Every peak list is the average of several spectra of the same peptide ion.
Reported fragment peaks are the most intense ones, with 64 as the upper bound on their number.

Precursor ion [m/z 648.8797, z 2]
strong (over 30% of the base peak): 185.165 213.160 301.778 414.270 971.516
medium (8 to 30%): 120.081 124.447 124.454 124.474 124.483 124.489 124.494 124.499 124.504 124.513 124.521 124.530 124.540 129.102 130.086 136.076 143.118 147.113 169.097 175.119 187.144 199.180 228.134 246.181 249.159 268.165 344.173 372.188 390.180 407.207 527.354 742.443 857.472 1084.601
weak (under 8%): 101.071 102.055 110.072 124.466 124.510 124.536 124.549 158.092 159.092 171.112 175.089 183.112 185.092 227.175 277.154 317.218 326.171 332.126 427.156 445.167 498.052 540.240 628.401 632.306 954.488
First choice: VLINDNTLPAVK
Match probability: 99%
Monoisotopic mass: 1295.7449 Da
Intensity explained: 54%
Interpreted peaks: 147.113 y1+; 246.181 y2+; 317.218 y3+; 414.270 y4+; 527.354 y5+; 628.401 y6+; 742.443 y7+; 857.472 y8+; 971.516 y9+; 1084.601 y10+; 213.160 b2+; 129.102 y1-H2O+; 130.086 y1-NH3+; 954.488 y9-NH3+; 185.165 a2+; 143.118 AV-CO internal; 169.097 PA internal; 171.112 AV internal; 199.180 LI-CO internal; 227.175 LI internal; 228.134 IN internal; 268.165 PAV internal; 445.167 NDNT internal

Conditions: Sample from Escherichia coli. These are HCD spectra.